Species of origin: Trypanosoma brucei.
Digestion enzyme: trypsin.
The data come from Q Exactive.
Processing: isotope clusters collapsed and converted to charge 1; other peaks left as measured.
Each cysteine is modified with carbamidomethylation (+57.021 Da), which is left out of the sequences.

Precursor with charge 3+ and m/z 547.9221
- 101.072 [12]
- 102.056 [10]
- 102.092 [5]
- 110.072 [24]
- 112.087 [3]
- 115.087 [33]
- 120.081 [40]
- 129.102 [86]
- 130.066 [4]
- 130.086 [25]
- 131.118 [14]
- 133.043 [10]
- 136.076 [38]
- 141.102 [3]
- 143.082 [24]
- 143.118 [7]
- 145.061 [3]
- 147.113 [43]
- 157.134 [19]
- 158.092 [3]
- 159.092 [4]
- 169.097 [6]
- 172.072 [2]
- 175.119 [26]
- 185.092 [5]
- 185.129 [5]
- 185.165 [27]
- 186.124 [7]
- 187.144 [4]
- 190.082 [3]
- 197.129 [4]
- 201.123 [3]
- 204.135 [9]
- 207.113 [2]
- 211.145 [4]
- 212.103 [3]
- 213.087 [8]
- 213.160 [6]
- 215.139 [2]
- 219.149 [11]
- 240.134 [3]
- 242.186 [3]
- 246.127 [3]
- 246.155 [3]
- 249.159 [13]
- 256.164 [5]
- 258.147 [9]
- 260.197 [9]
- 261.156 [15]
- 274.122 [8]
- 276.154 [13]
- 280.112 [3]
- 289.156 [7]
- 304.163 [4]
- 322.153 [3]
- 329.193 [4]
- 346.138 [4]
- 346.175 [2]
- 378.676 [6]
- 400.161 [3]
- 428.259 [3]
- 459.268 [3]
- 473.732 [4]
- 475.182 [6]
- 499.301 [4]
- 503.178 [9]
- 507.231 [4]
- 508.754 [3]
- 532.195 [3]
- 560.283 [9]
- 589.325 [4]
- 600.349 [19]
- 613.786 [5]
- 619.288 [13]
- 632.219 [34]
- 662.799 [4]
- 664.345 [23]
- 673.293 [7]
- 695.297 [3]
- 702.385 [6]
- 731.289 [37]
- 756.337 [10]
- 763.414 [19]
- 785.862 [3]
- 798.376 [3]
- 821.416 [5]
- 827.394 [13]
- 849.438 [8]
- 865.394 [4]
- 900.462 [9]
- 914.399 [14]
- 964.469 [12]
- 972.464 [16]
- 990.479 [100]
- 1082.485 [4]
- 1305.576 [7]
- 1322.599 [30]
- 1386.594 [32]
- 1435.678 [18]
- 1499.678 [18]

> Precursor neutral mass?
It is 1640.744 Da, since (m/z − 1.00728) × 3 gives that value.

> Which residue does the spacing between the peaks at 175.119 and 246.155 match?
The peaks are 71.036 apart, matching alanine (A) with residue mass 71.037.

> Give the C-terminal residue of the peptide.
Arginine, symbol R.

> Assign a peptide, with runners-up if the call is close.
AALCFDHYTAVM[Oxidation]AR
Est. probability: 0.99

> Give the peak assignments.
H immonium at 110.072; R-17 immonium at 112.087; a2 at 115.087; F immonium at 120.081; C(cam) immonium at 133.043; Y immonium at 136.076; b2 at 143.082; y1-17 at 158.092; y1 at 175.119; y2 at 246.155; b3 at 256.164; y3-64 at 329.193; internal-FDH at 400.161; y4-64 at 428.259; y8-18^2+ at 473.732; y5-64 at 499.301; y6-64 at 600.349; y10^2+ at 613.786; y6 at 664.345; y7-64 at 763.414; y13^2+ at 785.862; y8 at 964.469; y11-64 at 1322.599; y11 at 1386.594; y12-64 at 1435.678; y12 at 1499.678